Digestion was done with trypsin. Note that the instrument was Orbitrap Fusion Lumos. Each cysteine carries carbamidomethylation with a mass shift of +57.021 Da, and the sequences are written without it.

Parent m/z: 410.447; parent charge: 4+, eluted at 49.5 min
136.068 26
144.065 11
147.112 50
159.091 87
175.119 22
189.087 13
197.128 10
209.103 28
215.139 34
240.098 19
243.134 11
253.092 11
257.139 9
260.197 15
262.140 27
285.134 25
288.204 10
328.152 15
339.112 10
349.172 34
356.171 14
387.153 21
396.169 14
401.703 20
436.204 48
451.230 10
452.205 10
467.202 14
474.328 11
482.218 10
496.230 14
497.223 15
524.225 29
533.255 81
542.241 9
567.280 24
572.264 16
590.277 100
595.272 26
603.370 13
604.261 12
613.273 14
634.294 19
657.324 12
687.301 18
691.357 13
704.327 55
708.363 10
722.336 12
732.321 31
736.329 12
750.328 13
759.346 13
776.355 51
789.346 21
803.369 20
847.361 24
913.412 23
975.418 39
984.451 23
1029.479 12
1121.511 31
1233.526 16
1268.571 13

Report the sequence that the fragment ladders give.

The precursor ion at m/z 410.447 carries charge 4+, so its neutral mass is 1637.759 Da.

y ions: C-terminus first, starting mass water plus a proton (19.018):
y1 147.112: +128.094 = K
y2 262.140: +115.028 = D
y3 349.172: +87.032 = S
y4 436.204: +87.032 = S
y5 533.255: +97.051 = P
y6 590.277: +57.022 = G
y7 776.355: +186.078 = W
y8 913.412: +137.057 = H
y9 984.451: +71.039 = A
y10 1121.511: +137.060 = H
y11 1268.571: +147.060 = F
MH+ - last y ion: 370.20 = a stretch of undetermined residues

That gives [370.20]FHAHWGPSSDK; these steps do not settle the rest.

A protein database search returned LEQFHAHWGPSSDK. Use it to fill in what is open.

- LEQ: calculated 370.185, observed 370.20
The peptide's calculated mass is 1637.759 Da.

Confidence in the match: firm, 99%
Fragment assignments: y1 (147.112) | y2 (262.140) | y3 (349.172) | y4 (436.204) | y5 (533.255) | y6 (590.277) | y7 (776.355) | y8 (913.412) | y9 (984.451) | y10 (1121.511) | y11 (1268.571) | b2 (243.134) | y6-H2O (572.264) | a2 (215.139) | internal HA (209.103) | internal FH-CO (257.139) | internal FH (285.134) | internal FHA (356.171) | internal PSSD (387.153) | internal AHWG (452.205) | immonium W (159.091)